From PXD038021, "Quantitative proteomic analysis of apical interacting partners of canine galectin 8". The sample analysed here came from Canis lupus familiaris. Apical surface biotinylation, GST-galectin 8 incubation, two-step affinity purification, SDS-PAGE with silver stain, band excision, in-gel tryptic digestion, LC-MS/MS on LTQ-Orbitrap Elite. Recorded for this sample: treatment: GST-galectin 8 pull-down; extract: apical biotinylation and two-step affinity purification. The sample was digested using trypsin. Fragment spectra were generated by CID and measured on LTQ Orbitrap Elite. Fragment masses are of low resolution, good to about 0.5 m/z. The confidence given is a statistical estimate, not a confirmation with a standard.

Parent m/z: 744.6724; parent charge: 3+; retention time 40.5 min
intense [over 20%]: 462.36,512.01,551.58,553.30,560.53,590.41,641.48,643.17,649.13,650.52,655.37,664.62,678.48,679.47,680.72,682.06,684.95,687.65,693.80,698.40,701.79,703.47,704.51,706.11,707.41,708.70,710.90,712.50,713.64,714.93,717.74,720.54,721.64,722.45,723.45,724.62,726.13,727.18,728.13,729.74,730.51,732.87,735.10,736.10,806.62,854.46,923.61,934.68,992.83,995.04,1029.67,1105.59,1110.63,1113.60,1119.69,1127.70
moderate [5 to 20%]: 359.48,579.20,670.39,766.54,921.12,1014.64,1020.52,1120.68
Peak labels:
553.30 y4
650.52 y5
1119.69 y9
560.53 y9²⁺
698.40 b5
854.46 b7
1014.64 b8
1113.60 b9
1029.67 b17²⁺
1020.52 b17-H2O²⁺
670.39 a5
1120.68 y9 iso1
Proposed peptide: HYYYAGVC[Carbamidomethyl]VPTC[Propionamide]PPNTYR [55%]